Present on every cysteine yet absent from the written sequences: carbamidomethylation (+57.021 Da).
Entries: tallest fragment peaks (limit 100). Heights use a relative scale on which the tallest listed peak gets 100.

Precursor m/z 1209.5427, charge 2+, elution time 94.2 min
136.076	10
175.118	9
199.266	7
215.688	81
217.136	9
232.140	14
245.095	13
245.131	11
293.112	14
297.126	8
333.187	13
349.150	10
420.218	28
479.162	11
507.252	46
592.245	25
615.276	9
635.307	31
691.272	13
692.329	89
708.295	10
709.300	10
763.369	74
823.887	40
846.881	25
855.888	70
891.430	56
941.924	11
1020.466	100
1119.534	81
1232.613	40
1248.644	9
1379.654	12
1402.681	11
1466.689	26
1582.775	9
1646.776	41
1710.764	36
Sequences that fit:
1. LMYEGNPM(+15.99)SM(+15.99)IVEQAGGASSTGR - confident
Monoisotopic mass: 2417.0661 Da | Precursor error: +1.9 ppm | Share of listed intensity explained: 86% | Cleavages seen: 16 of 22
Assignments: immonium Y at 136.076 | y1 at 175.118 | a2 at 217.136 | y2 at 232.140 | PM(+15.99) internal at 245.095 | b2 at 245.131 | YE internal at 293.112 | y3 at 333.187 | y4 at 420.218 | PM(+15.99)SM(+15.99) internal at 479.162 | y5 at 507.252 | PM(+15.99)SM(+15.99)I internal at 592.245 | y7 at 635.307 | b6-NH3 at 691.272 | y8 at 692.329 | b6 at 708.295 | y9 at 763.369 | y17-CH4SO²⁺ at 823.887 | y17-H2O²⁺ at 846.881 | y17²⁺ at 855.888 | y10 at 891.430 | y11 at 1020.466 | y12 at 1119.534 | y13 at 1232.613 | y14 at 1379.654 | y15-CH4SO at 1402.681 | y15 at 1466.689 | y17-CH4SO at 1646.776 | y17 at 1710.764

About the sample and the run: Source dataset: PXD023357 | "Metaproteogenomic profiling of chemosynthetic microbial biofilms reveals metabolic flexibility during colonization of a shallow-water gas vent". Proteins extracted in Laemmli buffer with DTT, sonication, 95 °C, then urea; SDS-PAGE in-gel tryptic digest; label-free nanoLC-MS/MS on C18 with Q Exactive HF, data-dependent top-20 HCD; X!Tandem search against metagenomes. Recorded for this sample: organism: microbial mat metagenome (Epsilon- and Gammaproteobacteria); material: filamentous microbial biofilm; setting: shallow-water marine gas vent, about 3 m depth; extract: total protein, Laemmli buffer and urea, in-gel trypsin digest; method: label-free nanoLC-MS/MS, C18, Q Exactive HF, data-dependent acquisition. Proteins were cut into peptides with trypsin.